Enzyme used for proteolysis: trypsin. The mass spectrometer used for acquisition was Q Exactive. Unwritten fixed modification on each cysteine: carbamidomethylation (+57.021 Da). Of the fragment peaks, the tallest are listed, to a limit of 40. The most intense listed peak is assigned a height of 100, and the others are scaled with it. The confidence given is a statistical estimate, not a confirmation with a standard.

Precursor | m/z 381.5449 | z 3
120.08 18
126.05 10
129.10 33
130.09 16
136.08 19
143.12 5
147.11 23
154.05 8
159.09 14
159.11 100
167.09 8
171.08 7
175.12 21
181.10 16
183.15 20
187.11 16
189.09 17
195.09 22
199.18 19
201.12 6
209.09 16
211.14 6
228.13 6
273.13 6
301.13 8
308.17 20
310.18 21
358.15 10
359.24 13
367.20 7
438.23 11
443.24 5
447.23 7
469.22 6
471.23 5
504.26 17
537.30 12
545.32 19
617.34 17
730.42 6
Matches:
1) SVEPILGHYK: 99%
Mods: none
Elemental formula: C53H83N13O15
Calculated monoisotopic mass: 1141.6132 Da
Mass error: -0.3 ppm
Neutral mass: 1141.613 Da
Specificity: one end was not made by the enzyme
Peak assignments:
120.08 18 ?
126.05 10 ?
129.10 33 y1-H2O
130.09 16 y1-NH3
136.08 19 Y immonium
143.12 5 ?
147.11 23 y1
154.05 8 ?
159.09 14 ?
159.11 100 a2
167.09 8 ?
171.08 7 ?
175.12 21 ?
181.10 16 ?
183.15 20 ?
187.11 16 b2
189.09 17 ?
195.09 22 ?
199.18 19 ?
201.12 6 ?
209.09 16 ?
211.14 6 ?
228.13 6 ?
273.13 6 ?
301.13 8 ?
308.17 20 internal LGH
310.18 21 y2
358.15 10 internal GHY
359.24 13 ?
367.20 7 ?
438.23 11 ?
443.24 5 ?
447.23 7 y3
469.22 6 ?
471.23 5 internal LGHY
504.26 17 y4
537.30 12 ?
545.32 19 ?
617.34 17 y5
730.42 6 y6